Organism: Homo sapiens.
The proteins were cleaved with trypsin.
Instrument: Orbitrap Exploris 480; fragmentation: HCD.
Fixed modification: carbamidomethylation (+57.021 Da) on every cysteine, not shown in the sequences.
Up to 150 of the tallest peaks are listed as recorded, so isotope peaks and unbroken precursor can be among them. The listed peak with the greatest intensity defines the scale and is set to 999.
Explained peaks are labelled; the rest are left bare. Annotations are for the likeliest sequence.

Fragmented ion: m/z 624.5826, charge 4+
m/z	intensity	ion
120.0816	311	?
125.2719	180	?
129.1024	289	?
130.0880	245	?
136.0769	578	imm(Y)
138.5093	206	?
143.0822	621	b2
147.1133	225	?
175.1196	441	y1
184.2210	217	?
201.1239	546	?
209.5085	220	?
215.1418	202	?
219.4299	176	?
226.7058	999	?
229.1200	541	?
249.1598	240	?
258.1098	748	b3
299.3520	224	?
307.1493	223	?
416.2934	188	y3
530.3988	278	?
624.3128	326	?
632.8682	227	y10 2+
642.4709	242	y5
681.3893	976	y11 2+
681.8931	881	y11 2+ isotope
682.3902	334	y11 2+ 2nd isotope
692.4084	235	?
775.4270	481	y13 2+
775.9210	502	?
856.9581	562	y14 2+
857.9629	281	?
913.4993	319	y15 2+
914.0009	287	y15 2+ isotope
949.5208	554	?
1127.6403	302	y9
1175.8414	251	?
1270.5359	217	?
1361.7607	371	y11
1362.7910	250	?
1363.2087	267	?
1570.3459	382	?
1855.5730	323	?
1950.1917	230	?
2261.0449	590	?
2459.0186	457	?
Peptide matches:
  AADLVEALYGMPHNNQEIILKR 99%
Mods: none
Elemental formula: C110H179N31O33S
Calculated mass: 2494.3002 Da
Explained intensity: 43%
Bond coverage: 11 of 21